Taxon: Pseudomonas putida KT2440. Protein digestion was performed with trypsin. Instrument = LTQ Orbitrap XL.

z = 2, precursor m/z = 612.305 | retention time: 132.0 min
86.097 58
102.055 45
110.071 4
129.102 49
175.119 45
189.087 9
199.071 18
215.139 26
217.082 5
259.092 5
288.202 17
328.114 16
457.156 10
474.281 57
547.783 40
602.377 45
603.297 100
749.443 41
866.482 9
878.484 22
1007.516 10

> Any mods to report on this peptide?
No, nothing to report.

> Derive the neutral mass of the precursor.
Result 1222.595 Da; calc: (m/z − 1.00728) × 2.

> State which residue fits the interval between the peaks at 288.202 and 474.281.
The difference is 186.079, which corresponds to tryptophan (W), residue mass 186.079.

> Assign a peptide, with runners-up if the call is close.
ESEEFKWLR, 99%

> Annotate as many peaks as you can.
{"y1 +R": 175.119, "y2 +L": 288.202, "y3 +W": 474.281, "y4 +K": 602.377, "y5 +F": 749.443, "y6 +E": 878.484, "y8++ +SE": 547.783, "b2 +ES": 217.082, "b2-H2O": 199.071, "b3-H2O": 328.114, "b4-H2O": 457.156, "a1": 102.055, "a2": 189.087, "p-H2O++": 603.297, "internal-EE": 259.092, "imm(L/I)": 86.097}

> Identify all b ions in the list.
b2.